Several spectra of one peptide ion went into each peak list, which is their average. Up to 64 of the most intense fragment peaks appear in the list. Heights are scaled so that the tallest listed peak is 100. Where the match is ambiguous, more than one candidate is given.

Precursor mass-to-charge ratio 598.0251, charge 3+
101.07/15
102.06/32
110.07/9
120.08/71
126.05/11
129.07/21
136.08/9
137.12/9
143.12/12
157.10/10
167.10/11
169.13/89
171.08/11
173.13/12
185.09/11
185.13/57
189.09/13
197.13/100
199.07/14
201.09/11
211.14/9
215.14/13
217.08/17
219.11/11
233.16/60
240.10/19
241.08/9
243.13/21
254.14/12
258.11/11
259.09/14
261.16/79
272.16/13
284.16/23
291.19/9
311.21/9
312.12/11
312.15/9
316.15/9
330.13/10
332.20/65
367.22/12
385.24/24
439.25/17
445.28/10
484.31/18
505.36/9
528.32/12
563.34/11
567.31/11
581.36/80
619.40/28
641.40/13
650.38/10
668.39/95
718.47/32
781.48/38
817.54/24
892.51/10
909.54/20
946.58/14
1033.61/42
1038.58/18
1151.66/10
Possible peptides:
- IFALPVIEQISPVLSR[Label:13C(6)15N(4)] - 99%
Modified residues: a heavy SILAC label on R16
Explained intensity: 72%
Bonds covered: 13 of 15
Protein: Putative glucose-6-phosphate 1-epimerase (yeaD, P39173)
Position in protein: 5-20
Protein's organism: Escherichia coli
Stretches of unproven order: I1-F2, P5-V6
Interpreted peaks:
185.13: y1
272.16: y2
385.24: y3
484.31: y4
581.36: y5
291.19: y5++
668.39: y6
781.48: y7
909.54: y8
1038.58: y9
1151.66: y10
261.16: b2
332.20: b3
445.28: b4
641.40: b6
650.38: y6-H2O
892.51: y8-NH3
233.16: a2
157.10: int SP-CO
169.13: int PV-CO
185.09: int SP
197.13: int PV
211.14: int LP
215.14: int IE-CO
219.11: int FA
240.10: int EQ-H2O
243.13: int IE
258.11: int EQ
284.16: int SPV
439.25: int PVIE
567.31: int PVIEQ
101.07: Imm-Q
102.06: Imm-E
120.08: Imm-F

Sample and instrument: organism=Escherichia coli. Fragmentation used: HCD.